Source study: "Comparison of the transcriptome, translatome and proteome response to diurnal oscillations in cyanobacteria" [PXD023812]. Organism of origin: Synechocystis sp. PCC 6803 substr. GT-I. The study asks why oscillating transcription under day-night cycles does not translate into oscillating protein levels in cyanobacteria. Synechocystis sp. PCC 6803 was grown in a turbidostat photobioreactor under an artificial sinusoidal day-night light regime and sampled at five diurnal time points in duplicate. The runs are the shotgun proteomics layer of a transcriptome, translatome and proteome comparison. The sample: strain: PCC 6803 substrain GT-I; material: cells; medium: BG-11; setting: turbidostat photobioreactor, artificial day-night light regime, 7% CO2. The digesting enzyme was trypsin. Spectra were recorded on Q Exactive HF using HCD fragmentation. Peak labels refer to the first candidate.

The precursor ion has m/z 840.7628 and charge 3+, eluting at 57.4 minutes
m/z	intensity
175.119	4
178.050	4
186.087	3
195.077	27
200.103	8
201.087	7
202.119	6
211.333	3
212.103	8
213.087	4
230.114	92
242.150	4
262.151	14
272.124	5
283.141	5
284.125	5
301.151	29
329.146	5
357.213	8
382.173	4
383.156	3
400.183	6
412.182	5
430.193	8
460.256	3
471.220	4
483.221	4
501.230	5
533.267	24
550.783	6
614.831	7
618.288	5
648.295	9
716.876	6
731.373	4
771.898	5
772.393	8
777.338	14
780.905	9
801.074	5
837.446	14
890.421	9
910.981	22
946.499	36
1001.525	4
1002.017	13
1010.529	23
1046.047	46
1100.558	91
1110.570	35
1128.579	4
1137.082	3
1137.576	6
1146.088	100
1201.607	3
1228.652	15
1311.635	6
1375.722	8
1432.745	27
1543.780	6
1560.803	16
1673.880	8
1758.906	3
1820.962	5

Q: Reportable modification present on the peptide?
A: No, none to report.

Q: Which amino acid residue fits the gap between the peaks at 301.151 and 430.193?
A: Measured gap 129.042 versus residue mass 129.043: a match to glutamate (E).

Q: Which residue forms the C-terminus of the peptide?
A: Arginine, symbol R.

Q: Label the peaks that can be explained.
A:
m/z 175.119: y1+ +R
m/z 262.151: y2+ +S
m/z 533.267: y5+ +AAE
m/z 648.295: y6+ +D
m/z 777.338: y7+ +E
m/z 890.421: y8+ +I
m/z 1100.558: y10+ +PL
m/z 550.783: y10++
m/z 1228.652: y11+ +K
m/z 614.831: y11++
m/z 1375.722: y12+ +F
m/z 1432.745: y13+ +G
m/z 716.876: y13++
m/z 1560.803: y14+ +Q
m/z 780.905: y14++
m/z 1673.880: y15+ +L
m/z 837.446: y15++
m/z 1820.962: y16+ +F
m/z 910.981: y16++
m/z 946.499: y17++ +A
m/z 1010.529: y18++ +Q
m/z 1046.047: y19++ +A
m/z 1110.570: y20++ +E
m/z 1146.088: y21++ +A
m/z 230.114: b2+ +TQ
m/z 301.151: b3+ +A
m/z 430.193: b4+ +E
m/z 501.230: b5+ +A
m/z 1543.780: y14-NH3+
m/z 771.898: y14-H2O++
m/z 772.393: y14-NH3++
m/z 1001.525: y18-H2O++
m/z 1002.017: y18-NH3++
m/z 1137.082: y21-H2O++
m/z 1137.576: y21-NH3++
m/z 1201.607: y22-NH3++
m/z 212.103: b2-H2O+
m/z 213.087: b2-NH3+
m/z 283.141: b3-H2O+
m/z 284.125: b3-NH3+
m/z 412.182: b4-H2O+
m/z 483.221: b5-H2O+
m/z 202.119: a2+
m/z 186.087: int(QG)
m/z 200.103: int(QA)
m/z 201.087: int(AE)
m/z 242.150: int(LQ)
m/z 272.124: int(AEA)
m/z 329.146: int(QAE)
m/z 400.183: int(QAEA)
m/z 460.256: int(QAFL)

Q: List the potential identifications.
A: TQAEAQAFLQGFKPLIEDAAESR
Probability: 99%

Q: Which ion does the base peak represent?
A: m/z 1146.088 corresponds to y21++, i.e. the last 21 residues (AEAQAFLQGFKPLIEDAAESR), charge 2+.